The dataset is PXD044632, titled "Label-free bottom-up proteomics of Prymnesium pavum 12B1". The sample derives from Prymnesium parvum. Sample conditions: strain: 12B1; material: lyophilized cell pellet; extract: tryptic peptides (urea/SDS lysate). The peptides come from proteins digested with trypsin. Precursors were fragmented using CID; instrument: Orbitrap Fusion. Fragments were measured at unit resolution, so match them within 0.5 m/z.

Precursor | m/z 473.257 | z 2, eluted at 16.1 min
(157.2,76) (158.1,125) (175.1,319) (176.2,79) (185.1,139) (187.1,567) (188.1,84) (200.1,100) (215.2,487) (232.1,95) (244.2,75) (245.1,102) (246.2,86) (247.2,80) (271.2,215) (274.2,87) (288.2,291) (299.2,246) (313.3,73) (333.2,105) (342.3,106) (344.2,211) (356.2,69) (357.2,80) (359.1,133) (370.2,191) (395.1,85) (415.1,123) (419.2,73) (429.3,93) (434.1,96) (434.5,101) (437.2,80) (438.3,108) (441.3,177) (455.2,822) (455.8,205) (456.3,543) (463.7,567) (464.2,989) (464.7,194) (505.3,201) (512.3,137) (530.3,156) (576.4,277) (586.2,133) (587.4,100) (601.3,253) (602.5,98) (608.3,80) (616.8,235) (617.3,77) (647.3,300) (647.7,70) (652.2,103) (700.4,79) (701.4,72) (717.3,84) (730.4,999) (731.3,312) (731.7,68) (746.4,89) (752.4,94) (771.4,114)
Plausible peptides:
- AGAVAAATTGR (secure, 99%)
Mods: none
Formula: C38H68N14O14
Theoretical neutral mass: 944.5039 Da
Matched intensity: 31%
Bond coverage: 8 of 10
Source protein: S1 motif domain-containing protein (AB1Y20_000210, A0AB34K8C1)
Position in protein: 1377-1387
Precursor neutral mass: 944.499 Da
Residues whose order the peaks leave open: A1-A3
Peak identities:
* 157.2 = y1-H2O
* 158.1 = y1-NH3
* 175.1 = y1
* 200.1 = b3
* 232.1 = y2
* 244.2 = y5-H2O²⁺
* 271.2 = a4
* 299.2 = b4
* 333.2 = y3
* 370.2 = b5
* 434.1 = y4
* 441.3 = b6
* 464.2 = precursor-H2O²⁺
* 505.3 = y5
* 512.3 = b7
* 576.4 = y6
* 647.3 = y7
* 746.4 = y8
* 771.4 = b10